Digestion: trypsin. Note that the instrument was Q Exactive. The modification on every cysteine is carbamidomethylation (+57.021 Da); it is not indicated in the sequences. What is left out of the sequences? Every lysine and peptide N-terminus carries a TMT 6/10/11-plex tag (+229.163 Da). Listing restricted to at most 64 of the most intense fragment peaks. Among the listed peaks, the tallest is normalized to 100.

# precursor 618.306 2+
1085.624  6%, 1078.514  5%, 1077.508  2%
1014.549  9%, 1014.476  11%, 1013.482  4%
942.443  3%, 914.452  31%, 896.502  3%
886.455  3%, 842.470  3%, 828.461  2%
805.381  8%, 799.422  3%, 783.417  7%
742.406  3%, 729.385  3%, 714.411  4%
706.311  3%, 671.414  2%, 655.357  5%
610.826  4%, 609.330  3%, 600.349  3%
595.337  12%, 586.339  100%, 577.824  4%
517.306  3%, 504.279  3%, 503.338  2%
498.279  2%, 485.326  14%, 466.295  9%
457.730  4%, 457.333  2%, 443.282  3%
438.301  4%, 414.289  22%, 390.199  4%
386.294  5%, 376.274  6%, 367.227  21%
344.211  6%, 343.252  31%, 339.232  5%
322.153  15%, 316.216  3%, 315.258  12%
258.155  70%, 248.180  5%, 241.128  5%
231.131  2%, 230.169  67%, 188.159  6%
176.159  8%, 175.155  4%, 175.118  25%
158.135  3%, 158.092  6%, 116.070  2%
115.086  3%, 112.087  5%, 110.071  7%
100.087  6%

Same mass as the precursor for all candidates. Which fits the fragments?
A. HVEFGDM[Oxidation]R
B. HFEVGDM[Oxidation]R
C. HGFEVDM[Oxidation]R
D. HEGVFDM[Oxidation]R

A, i.e. HVEFGDM[Oxidation]R. Per candidate, the matched b and y ions number 9 for A, 7 for B, 6 for C and 6 for D.

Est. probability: 99%
Fragment matches:
258.155 → y2-CH4SO
230.169 → tag ion
914.452 → b6
175.118 → y1
367.227 → b1
322.153 → y2
595.337 → b3
466.295 → b2
805.381 → y7-CH4SO
110.071 → H immonium
158.092 → y1-NH3
339.232 → a1
112.087 → R-NH3 immonium
438.301 → a2
457.730 → b6^2
714.411 → a4
799.422 → b5
706.311 → y6-CH4SO
742.406 → b4
886.455 → a6